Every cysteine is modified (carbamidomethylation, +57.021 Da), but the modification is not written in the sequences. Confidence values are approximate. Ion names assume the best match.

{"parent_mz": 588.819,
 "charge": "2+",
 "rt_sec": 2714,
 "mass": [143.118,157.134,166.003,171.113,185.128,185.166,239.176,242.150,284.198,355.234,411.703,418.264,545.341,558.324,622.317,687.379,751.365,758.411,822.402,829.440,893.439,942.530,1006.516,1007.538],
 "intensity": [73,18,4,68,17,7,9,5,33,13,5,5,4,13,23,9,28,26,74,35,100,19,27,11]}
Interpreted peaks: 143.12 is a2 | 157.13 is internal-IA-CO | 171.11 is b2 | 185.13 is internal-IA | 284.20 is b3 | 355.23 is b4 | 411.70 is y8++ | 418.26 is y4 | 558.32 is y6-CH4SO | 622.32 is y6 | 751.37 is y7 | 822.40 is y8 | 829.44 is y9-CH4SO | 893.44 is y9 | 942.53 is y10-CH4SO | 1006.52 is y10
Call: AVIAAEGM[Oxidation]GTLK (very high, 99%)
Calculated monoisotopic mass: 1175.6220 Da
Share of listed intensity explained: 88%
Bonds covered: 6 of 11
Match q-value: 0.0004
Precursor neutral mass: 1175.623 Da

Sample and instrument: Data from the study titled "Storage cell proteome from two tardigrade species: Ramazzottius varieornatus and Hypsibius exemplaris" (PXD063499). The study covers Ramazzottius varieornatus and Hypsibius exemplaris. Conditions of this sample: material: storage cells; treatment: starved 48 h. Proteins were cut into peptides with trypsin. The measurements used Orbitrap Exploris 480 as the mass spectrometer and HCD for fragmentation.